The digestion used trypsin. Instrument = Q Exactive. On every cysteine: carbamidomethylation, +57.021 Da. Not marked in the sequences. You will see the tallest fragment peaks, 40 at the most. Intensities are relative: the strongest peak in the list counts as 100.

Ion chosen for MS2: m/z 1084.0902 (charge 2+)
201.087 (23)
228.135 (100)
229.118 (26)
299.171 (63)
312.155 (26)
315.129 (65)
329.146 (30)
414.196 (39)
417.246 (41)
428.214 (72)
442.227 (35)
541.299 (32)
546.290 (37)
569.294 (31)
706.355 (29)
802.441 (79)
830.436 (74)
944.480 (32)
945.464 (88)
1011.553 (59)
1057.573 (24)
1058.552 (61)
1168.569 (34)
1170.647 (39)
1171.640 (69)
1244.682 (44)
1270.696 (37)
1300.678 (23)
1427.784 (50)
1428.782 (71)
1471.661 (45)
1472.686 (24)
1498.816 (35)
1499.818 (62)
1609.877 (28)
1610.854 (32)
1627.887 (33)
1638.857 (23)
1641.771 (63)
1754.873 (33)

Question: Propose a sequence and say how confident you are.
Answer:
* VQAEIQAGTVIINGQVEGNVK (near certain, 99%)

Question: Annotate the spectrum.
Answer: 228.135 b2; 830.436 y8; 428.214 b4; 1428.782 y14 isotope; 299.171 b3; 1499.818 y15 isotope; 1427.784 y14; 417.246 y4; 414.196 int. GQVE; 1170.647 y11; 546.290 y5; 1498.816 y15; 442.227 int. QAEI; 944.480 y9; 541.299 b5; 329.146 int. QAE; 1057.573 y10

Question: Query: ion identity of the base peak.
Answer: The ion b2 accounts for m/z 228.135: the first 2 residues (VQ), charge 1+.

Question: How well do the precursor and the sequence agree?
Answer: Computed m/z 1084.0895, giving +0.6 ppm error.

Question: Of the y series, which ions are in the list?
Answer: y4, y5, y8, y9, y10, y11, y14 and y15.